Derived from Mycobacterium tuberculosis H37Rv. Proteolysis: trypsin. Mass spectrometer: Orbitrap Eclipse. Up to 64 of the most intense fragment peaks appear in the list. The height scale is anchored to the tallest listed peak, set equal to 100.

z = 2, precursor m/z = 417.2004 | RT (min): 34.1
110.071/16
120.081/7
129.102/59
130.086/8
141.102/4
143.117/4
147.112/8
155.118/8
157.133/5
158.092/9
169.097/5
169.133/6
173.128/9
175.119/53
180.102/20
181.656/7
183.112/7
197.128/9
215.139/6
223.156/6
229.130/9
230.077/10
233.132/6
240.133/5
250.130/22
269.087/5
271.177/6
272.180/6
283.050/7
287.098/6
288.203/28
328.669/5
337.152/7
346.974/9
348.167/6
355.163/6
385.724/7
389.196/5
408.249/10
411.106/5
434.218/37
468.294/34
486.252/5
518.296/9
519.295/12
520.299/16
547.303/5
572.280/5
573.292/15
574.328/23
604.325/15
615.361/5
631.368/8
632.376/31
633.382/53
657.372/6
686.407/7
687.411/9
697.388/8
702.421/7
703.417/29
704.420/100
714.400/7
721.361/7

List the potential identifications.
DNGIGMAR
Confidence: near certain, 99%

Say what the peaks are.
y1-NH3 (158.09) | y1 (175.12) | y2-NH3 (229.13) | b2 (230.08) | b3-H2O (269.09) | b3 (287.10) | y4 (434.22) | y5 (547.30) | y6 (604.33)